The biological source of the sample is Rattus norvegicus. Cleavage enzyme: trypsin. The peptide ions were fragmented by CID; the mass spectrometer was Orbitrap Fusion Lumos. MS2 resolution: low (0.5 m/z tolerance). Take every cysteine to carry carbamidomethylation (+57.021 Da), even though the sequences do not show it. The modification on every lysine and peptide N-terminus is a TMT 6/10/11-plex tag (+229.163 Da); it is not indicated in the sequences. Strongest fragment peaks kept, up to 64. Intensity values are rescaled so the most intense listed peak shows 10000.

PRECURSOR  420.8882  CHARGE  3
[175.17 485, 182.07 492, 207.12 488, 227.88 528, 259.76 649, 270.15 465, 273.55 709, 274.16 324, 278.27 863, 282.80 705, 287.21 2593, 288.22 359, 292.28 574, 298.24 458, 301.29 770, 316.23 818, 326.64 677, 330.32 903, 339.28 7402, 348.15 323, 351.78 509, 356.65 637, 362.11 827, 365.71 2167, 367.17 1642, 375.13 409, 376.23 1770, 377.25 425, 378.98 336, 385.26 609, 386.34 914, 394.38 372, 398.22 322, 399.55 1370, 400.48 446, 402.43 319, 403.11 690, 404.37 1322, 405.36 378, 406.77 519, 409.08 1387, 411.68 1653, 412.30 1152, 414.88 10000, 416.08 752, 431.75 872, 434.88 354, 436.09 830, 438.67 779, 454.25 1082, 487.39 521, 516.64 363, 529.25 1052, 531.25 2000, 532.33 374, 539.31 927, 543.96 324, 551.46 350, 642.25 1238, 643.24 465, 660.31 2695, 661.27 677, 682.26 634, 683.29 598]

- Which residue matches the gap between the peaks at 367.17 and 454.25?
  Spacing 87.08 -> serine (S), residue mass 87.03.

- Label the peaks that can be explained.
  414.88: parent-H2O³⁺
339.28: a1
660.31: y5
365.71: b4²⁺
531.25: y4
367.17: b1
404.37: y6²⁺
454.25: b2
661.27: y5+i
175.17: y1
532.33: y4+i

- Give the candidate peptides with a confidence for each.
    HSFEDQLR, 99%